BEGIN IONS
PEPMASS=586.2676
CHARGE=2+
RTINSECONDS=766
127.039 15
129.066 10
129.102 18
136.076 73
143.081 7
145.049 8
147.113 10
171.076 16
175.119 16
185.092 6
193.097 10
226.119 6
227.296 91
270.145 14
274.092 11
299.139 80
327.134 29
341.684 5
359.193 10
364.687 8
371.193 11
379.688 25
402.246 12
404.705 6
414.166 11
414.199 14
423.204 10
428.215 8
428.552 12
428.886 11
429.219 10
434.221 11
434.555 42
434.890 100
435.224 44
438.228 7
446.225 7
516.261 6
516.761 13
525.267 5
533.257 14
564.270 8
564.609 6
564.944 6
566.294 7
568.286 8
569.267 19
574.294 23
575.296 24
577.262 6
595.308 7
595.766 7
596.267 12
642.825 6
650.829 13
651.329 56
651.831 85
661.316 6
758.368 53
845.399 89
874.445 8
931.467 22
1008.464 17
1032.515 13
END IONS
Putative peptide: YYSPQSSPDK, 0.99
PTMs: none
Share of listed intensity explained: 36%
Organism: Homo sapiens
Termini: one end was not made by the enzyme
Fragment assignments:
147.113: y1
359.193: y3
446.225: y4
533.257: y5
661.316: y6
758.368: y7
379.688: y7++
845.399: y8
423.204: y8++
1008.464: y9
327.134: b2
414.166: b3
129.102: y1-H2O
428.215: y4-H2O
414.199: y8-H2O++
299.139: a2
577.262: precursor-H2O++
136.076: imm. Y

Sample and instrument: Sample source (organism): Homo sapiens. The digest was prepared with trypsin. Peptides were fragmented with HCD and the spectra were recorded on Orbitrap Exploris 480.